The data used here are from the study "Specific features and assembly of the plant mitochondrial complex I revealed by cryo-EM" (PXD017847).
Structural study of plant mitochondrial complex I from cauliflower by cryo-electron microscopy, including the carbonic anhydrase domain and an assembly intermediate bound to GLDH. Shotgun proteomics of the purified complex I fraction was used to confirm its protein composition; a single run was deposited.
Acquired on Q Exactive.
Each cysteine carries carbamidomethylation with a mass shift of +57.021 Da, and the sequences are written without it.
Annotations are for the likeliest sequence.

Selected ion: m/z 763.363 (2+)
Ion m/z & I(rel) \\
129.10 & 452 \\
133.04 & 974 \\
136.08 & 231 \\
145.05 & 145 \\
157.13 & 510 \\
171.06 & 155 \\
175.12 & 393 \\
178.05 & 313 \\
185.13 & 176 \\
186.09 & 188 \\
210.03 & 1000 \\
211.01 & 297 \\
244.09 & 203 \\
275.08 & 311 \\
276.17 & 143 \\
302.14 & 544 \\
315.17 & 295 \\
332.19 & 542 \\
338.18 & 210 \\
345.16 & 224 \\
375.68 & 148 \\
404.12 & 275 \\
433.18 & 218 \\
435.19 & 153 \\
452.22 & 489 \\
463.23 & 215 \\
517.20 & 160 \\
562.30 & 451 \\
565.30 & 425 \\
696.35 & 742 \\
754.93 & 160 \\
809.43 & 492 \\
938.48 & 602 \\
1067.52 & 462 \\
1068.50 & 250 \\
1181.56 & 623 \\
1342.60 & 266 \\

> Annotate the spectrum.
imm C(cam) = 133.04, imm Y = 136.08, a2 = 157.13, y1 = 175.12, b2 = 185.13, int NE = 244.09, int CN = 275.08, y2 = 338.18, b3 = 345.16, int CNE = 404.12, y3-NH3 = 435.19, y3 = 452.22, int LCNE = 517.20, y4 = 565.30, y5 = 696.35, y6 = 809.43, y7 = 938.48, y8 = 1067.52, y8 isotope = 1068.50, y9 = 1181.56

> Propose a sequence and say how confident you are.
ALCNEELMLNYR - 99%